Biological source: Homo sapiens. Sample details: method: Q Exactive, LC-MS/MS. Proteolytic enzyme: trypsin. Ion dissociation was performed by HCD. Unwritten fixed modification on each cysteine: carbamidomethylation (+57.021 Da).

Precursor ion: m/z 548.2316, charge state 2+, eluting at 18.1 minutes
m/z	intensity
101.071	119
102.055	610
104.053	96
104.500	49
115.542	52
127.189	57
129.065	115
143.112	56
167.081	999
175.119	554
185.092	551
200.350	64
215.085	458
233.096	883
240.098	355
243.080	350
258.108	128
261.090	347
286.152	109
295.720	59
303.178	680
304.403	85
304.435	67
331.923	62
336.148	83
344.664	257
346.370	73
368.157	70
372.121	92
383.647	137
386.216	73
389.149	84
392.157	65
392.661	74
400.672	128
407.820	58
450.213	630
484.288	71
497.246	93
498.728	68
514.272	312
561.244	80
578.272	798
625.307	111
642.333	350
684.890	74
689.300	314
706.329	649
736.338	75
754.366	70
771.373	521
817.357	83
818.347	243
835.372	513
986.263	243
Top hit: EMEQQM[+15.9949]QR
ID confidence: 99%
PTMs: oxidation on M6; Calculated monoisotopic mass: 1094.4485 Da; Precursor mass error: +0.2 ppm; Intensity explained: 67%; Cleavages seen: 6 of 7; Precursor neutral mass: 1094.449 Da; Order taken from the database: E1-M2
Peak annotations: 101.071 imm Q | 102.055 a1 | 104.053 imm M | 175.119 y1 | 233.096 a2 | 240.098 int(EQ-H2O) | 243.080 b2-H2O | 258.108 int(EQ) | 261.090 b2 | 286.152 y2-NH3 | 303.178 y2 | 372.121 b3-H2O | 386.216 y3-CH4SO | 389.149 int(MEQ) | 450.213 y3 | 514.272 y4-CH4SO | 561.244 y4-NH3 | 578.272 y4 | 642.333 y5-CH4SO | 689.300 y5-NH3 | 706.329 y5 | 771.373 y6-CH4SO | 817.357 y6-H2O | 818.347 y6-NH3 | 835.372 y6